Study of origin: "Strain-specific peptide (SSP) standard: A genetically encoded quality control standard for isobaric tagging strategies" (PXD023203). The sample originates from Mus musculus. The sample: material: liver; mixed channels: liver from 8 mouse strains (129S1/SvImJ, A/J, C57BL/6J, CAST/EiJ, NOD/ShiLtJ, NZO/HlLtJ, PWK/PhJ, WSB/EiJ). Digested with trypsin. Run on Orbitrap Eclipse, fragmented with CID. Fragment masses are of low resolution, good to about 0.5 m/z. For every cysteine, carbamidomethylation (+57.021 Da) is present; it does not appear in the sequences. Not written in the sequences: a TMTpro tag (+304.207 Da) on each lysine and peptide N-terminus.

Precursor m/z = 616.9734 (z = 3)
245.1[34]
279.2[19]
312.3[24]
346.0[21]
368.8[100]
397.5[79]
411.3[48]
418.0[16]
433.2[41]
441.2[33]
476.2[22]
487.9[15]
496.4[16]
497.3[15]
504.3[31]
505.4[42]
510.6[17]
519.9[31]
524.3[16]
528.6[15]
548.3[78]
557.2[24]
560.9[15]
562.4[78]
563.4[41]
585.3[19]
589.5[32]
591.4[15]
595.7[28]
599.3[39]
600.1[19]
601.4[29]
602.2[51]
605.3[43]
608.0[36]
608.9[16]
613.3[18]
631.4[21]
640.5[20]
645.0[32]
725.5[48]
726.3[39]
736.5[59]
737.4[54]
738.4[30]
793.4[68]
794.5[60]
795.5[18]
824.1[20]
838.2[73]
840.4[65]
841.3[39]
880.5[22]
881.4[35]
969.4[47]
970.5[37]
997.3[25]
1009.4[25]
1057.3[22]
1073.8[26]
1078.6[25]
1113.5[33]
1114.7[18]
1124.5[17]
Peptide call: QEYDESGPS(fo)IVHR
Conf.: 90%
Elemental formula: C73[13C]7H122N20[15N]2O28 | Share of listed intensity explained: 53% | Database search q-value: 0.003 | Observed mass: 1847.898 Da | Order taken from the database: P8-S9
Peak identities: y2 312.3; y3 411.3; y4 524.3; y6 736.5; y6++ 368.8; y7 793.4; y7++ 397.5; y8 880.5; y8++ 441.2; y9 1009.4; y9++ 505.4; y10 1124.5; b1 433.2; b2 562.4; b3 725.5; b4 840.4; b5 969.4; b7 1113.5; b7++ 557.2; b12++ 838.2; y9-H2O++ 496.4; b6-H2O++ 519.9; b7-H2O++ 548.3; b4 isotope 841.3; b5 isotope 970.5; b7 isotope 1114.7